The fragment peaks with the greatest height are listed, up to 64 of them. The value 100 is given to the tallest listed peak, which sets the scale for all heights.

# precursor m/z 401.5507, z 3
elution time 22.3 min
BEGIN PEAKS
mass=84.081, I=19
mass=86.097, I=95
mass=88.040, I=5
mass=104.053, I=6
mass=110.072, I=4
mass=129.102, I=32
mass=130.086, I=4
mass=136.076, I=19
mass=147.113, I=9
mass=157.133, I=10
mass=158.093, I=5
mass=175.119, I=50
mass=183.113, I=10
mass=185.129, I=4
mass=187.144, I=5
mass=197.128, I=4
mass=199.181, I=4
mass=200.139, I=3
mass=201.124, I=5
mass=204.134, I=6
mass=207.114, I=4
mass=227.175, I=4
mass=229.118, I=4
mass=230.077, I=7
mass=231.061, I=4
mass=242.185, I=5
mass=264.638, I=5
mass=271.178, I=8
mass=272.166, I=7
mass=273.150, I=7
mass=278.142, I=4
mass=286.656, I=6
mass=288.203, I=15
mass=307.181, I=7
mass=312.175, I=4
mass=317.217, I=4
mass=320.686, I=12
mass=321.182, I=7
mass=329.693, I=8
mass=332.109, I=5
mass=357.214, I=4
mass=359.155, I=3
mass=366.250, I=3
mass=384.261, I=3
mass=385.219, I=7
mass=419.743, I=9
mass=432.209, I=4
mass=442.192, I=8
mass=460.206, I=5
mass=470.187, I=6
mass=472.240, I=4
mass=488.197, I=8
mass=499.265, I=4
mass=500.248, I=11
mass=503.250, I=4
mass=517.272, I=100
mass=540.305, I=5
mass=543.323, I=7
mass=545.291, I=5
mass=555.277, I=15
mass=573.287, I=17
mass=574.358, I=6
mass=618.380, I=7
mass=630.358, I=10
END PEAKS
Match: LKDDTLDNLR, 98%
Molecular formula: C50H87N15O19
Monoisotopic mass: 1201.6303 Da
Precursor mass error: +0.0 ppm
Measured neutral mass: 1201.630 Da
Fragment ions: [(84.08, "imm(K-NH3)"), (86.10, "imm(L/I)"), (88.04, "imm(D)"), (158.09, "y1-NH3"), (175.12, "y1"), (201.12, "internal LD-CO"), (229.12, "internal LD"), (230.08, "internal DN"), (231.06, "internal DD"), (242.19, "b2"), (271.18, "y2-NH3"), (278.14, "b5-H2O^2"), (288.20, "y2"), (332.11, "internal DDT"), (357.21, "b3"), (359.16, "internal KDD"), (385.22, "y3-NH3"), (460.21, "internal KDDT"), (472.24, "b4"), (499.27, "y4-H2O"), (500.25, "y4-NH3"), (517.27, "y4"), (545.29, "a5"), (555.28, "b5-H2O"), (573.29, "b5"), (630.36, "y5")]

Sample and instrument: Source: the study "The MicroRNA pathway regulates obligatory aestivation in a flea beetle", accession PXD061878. Sample species: Psylliodes chrysocephalus. Recorded for this sample: material: whole body, adult females (pool of 4). Digestion: trypsin. The mass spectrometer used was Q Exactive, with HCD as the fragmentation method.